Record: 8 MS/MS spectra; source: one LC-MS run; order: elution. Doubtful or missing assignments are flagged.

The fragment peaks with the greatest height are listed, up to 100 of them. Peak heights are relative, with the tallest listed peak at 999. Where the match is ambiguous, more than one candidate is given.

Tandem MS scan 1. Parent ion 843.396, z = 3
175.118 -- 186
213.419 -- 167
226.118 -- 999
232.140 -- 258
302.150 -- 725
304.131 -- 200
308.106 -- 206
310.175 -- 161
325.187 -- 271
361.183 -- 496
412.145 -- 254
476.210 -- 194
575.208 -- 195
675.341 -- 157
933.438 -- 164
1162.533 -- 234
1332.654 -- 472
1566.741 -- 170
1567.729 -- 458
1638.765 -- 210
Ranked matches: {"ATFC(cam)SPQVASFGLTEQQ(deam)AKDEGR": 0.50, "ATFC(cam)SPQVASFGLTEQ(deam)QAKDEGR": 0.35}
The fragments leave the site open.
Fragment ions, taking the likeliest candidate: 175.118 = y1 | 226.118 = int PQ | 232.140 = y2 | 302.150 = b3-H2O | 308.106 = int FC(cam) | 325.187 = int PQV | 361.183 = y3 | 476.210 = y4 | 675.341 = y6 | 1162.533 = y10 | 1566.741 = y14

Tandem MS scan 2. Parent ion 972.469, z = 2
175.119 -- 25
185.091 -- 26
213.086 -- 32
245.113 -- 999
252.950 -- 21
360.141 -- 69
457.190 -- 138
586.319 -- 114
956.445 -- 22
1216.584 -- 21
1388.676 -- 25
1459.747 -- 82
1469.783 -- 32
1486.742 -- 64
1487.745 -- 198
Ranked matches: {"LGPIDGHHEIFNGVPDPE picked at isotope +1": 0.45, "LGPIDGHHEIFN(deam)GVPDPE": 0.15}
A deamidated peptide is hard to tell from a heavier isotope of the unmodified one.
Fragment ions, taking the likeliest candidate: 185.091 = int PD-CO | 213.086 = int PD | 245.113 = y2 | 360.141 = y3 | 457.190 = y4 | 956.445 = b9 | 1486.742 = b14 | 1487.745 = b14 M+1

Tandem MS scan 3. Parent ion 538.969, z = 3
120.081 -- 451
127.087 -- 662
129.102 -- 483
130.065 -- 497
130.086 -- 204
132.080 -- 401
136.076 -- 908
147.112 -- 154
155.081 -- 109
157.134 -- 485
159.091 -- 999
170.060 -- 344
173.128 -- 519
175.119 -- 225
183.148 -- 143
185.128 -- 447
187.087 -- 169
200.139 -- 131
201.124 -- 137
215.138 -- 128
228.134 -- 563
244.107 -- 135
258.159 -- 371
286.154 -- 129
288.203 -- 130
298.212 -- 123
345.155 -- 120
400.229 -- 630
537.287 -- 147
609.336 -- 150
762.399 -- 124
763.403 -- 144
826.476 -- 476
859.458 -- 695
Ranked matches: {"WGTLLALPGPAHPAGR picked at isotope +1": 0.90}
Fragment ions: 159.091 = imm(W) | 175.119 = y1 | 244.107 = b2 | 298.212 = int LLA | 345.155 = b3 | 400.229 = y4 | 537.287 = y5 | 762.399 = y8 | 763.403 = y8 M+1 | 859.458 = y9

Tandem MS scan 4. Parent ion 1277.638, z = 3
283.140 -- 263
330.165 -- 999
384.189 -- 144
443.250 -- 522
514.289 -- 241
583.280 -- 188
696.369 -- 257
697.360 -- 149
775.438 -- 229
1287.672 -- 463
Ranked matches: {"SIELAPGQTAQLPNGLGSVTFEDESPAGATDASQSVKR picked at isotope +2": 0.40, "SIELAPGQTAQLPN(deam)GLGSVTFEDESPAGATDASQSVKR picked at isotope +1": 0.15}
A deamidated peptide is hard to tell from a heavier isotope of the unmodified one.
Fragment ions, taking the likeliest candidate: 283.140 = int PGQ | 330.165 = b3 | 384.189 = int PGQT | 443.250 = b4 | 514.289 = b5 | 583.280 = int PGQTAQ | 775.438 = y7 | 1287.672 = y13

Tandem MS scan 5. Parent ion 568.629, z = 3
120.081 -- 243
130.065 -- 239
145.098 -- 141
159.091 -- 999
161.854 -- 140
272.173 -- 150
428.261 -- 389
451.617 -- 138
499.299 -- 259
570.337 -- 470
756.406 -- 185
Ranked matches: {"C(cam)GAVMIEALWAAGVPR picked at isotope +3": 0.90}
Fragment ions: 159.091 = imm(W) | 272.173 = y2 | 428.261 = y4 | 499.299 = y5 | 570.337 = y6 | 756.406 = y7

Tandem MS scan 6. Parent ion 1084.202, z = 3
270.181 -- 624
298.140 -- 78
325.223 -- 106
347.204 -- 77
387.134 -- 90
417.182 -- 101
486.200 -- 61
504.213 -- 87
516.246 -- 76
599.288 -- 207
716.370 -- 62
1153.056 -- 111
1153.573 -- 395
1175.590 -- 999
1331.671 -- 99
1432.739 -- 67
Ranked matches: {"VLGMDTVIDPYTEPARWESIEQIEETAR picked at isotope +2": 0.45, "VLGMDTVIDPYTEPARWETVEQIEETAR picked at isotope +2": 0.15}
Different peptides fit this precursor.
Fragment ions, taking the likeliest candidate: 270.181 = b3 | 298.140 = int EPA | 347.204 = y3 | 417.182 = int LGMD | 516.246 = b5 | 599.288 = b6-H2O | 716.370 = b7 | 1153.056 = y19++ | 1175.590 = y10

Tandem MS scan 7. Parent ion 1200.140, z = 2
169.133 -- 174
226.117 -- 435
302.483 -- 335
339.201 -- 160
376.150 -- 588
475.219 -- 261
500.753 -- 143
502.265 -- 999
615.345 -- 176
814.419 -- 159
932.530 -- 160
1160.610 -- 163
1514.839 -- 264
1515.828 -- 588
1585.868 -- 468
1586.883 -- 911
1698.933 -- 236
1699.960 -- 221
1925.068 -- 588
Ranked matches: {"VPYDPQIAGGGAIVFAN(deam)LLPETR": 0.65}
Fragment ions: 169.133 = a2 | 376.150 = int PYD | 475.219 = b4 | 502.265 = y4 | 615.345 = y5 | 1160.610 = y10 | 1515.828 = y15 | 1586.883 = y16 | 1699.960 = y17 | 1925.068 = y19

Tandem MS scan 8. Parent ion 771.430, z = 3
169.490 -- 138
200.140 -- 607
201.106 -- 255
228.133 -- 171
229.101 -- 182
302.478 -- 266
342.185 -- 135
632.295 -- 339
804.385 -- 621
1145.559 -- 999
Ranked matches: {"NLLGTLLLSAGIPMLTAGDEVGR picked at isotope +1": 0.60}
Fragment ions: 200.140 = a2 | 201.106 = int PM-CO | 228.133 = b2 | 229.101 = int PM | 342.185 = int IPM | 632.295 = y6 | 804.385 = y8 | 1145.559 = y11

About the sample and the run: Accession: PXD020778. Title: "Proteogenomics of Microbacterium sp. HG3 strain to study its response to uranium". Sample from Microbacterium sp. Sample conditions: strain: HG3. Cleaved with trypsin. Acquisition instrument: Q Exactive HF.